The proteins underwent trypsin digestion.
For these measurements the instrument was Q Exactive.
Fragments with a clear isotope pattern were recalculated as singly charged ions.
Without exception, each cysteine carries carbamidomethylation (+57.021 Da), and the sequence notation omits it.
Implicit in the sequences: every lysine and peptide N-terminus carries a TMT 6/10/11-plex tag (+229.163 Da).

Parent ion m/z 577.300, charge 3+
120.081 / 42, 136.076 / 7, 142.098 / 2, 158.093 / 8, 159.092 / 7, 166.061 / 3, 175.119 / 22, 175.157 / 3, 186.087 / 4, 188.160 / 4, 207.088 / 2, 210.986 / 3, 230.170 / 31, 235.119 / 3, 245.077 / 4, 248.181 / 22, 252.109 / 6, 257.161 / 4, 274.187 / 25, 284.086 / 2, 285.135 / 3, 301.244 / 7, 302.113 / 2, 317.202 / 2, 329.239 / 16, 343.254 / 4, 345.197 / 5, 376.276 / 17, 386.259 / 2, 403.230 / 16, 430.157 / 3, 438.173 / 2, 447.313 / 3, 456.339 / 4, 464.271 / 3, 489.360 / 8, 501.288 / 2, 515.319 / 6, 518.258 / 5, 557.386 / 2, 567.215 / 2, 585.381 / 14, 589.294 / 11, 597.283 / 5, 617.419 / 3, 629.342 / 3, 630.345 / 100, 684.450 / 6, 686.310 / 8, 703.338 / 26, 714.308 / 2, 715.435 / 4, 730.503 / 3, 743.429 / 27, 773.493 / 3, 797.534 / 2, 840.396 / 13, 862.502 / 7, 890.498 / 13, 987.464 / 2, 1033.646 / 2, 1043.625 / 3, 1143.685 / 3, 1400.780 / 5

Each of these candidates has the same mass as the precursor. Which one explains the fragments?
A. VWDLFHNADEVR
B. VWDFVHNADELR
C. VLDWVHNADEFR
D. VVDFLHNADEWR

(A)
How many b and y ions does each candidate match? 13 for A, 4 for B, 4 for C and 2 for D.

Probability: 0.99
Peak labels:
120.08 imm F
158.09 y1-NH3
159.09 imm W
175.12 y1
186.09 internal NA
230.17 intact tag
245.08 internal DE
252.11 internal HN
257.16 y2-NH3
274.19 y2
285.14 internal FH
301.24 a1
302.11 internal WD
329.24 b1
403.23 y3
430.16 internal NADE
438.17 internal HNAD
515.32 b2
518.26 y4
589.29 y5
630.35 b3
686.31 y6-NH3
703.34 y6
715.44 a4
743.43 b4
840.40 y7
862.50 a5
890.50 b5
987.46 y8